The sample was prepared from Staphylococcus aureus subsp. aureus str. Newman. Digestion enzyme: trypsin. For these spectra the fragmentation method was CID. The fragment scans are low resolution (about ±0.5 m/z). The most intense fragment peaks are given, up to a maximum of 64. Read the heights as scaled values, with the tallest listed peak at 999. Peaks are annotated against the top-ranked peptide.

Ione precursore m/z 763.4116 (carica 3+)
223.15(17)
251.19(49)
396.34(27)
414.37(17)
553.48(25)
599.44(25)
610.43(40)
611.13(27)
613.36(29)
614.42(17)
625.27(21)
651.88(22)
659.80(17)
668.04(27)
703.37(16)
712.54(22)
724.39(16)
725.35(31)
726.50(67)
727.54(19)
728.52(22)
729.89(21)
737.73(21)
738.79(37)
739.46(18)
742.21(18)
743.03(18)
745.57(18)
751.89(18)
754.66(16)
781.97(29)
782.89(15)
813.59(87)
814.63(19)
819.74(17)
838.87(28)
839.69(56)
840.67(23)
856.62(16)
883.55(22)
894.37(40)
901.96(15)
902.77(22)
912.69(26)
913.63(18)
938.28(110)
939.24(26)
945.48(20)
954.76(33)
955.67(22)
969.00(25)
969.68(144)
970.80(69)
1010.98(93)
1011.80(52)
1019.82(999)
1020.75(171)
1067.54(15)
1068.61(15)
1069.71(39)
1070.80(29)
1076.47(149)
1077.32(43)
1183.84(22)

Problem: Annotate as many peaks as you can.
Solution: {"251.19": "b2+", "396.34": "b3-H2O+", "599.44": "y6+", "610.43": "y12++", "613.36": "b5+", "668.04": "y13++", "712.54": "y7+", "726.50": "b6+", "727.54": "b6+ isotope", "738.79": "b13++", "781.97": "y15++", "813.59": "y8+", "814.63": "y8+ isotope", "838.87": "y16++", "839.69": "b7+", "840.67": "b7+ isotope", "902.77": "y17++", "912.69": "y9+", "913.63": "y9+ isotope", "938.28": "y18++", "954.76": "b8+", "955.67": "b8+ isotope", "969.68": "y10+", "970.80": "y10+ isotope", "1010.98": "y19-H2O++ or y19-NH3++", "1019.82": "y19++", "1069.71": "b9+", "1070.80": "b9+ isotope", "1076.47": "y20++", "1183.84": "b10+"}

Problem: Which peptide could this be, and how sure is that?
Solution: HIYAQIIDDNK(+8)GVTLAQASSK(+8)
P(correct): 99%
Not ruled out: none found

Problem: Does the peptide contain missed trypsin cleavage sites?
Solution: No site was missed.